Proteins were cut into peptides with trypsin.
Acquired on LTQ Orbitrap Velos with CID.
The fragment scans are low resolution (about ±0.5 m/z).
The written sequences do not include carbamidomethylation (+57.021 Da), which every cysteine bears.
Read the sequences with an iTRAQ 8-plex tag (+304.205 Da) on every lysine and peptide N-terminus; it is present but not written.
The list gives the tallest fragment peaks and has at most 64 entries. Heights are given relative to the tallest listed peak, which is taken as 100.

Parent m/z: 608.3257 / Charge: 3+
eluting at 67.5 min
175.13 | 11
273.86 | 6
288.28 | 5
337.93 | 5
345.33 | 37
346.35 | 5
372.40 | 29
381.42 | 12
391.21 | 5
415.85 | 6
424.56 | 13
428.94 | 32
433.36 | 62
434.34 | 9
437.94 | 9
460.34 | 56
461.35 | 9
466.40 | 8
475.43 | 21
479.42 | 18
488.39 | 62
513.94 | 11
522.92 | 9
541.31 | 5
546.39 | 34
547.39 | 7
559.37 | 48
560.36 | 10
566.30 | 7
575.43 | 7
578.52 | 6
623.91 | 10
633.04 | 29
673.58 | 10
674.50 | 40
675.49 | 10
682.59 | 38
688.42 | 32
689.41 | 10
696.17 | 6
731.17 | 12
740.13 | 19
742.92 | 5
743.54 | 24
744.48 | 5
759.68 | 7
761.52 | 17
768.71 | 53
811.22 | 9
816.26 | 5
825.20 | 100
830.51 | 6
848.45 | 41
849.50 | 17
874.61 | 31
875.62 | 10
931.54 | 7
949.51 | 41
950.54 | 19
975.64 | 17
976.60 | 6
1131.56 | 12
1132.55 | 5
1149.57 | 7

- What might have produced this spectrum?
  QIQSLTCEVDGLR, high

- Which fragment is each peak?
  175.13: y1
288.28: y2
345.33: y3
381.42: b4++
415.85: y7-H2O++
433.36: b1
434.34: b1 isotope
437.94: b5++
460.34: y4
461.35: y4 isotope
466.40: y8-H2O++
475.43: y8++
479.42: b6-H2O++
488.39: b6++
522.92: y9-H2O++
541.31: y5-H2O
546.39: b2
547.39: b2 isotope
559.37: y5
560.36: y5 isotope
566.30: y10-H2O++
575.43: y10++
623.91: b8-H2O++
633.04: b8++
673.58: b9-H2O++
674.50: b3
675.49: b3 isotope
682.59: b9++
688.42: y6
689.41: y6 isotope
696.17: y12++
731.17: b10-H2O++
740.13: b10++
743.54: b4-H2O
759.68: b11-H2O++
761.52: b4
768.71: b11++
825.20: b12++
830.51: y7-H2O
848.45: y7
849.50: y7 isotope
874.61: b5
875.62: b5 isotope
931.54: y8-H2O
949.51: y8
950.54: y8 isotope
975.64: b6
976.60: b6 isotope
1131.56: y10-H2O
1149.57: y10

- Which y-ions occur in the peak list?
  y1, y2, y3, y4, y5, y6, y7, y8, y10 and y12.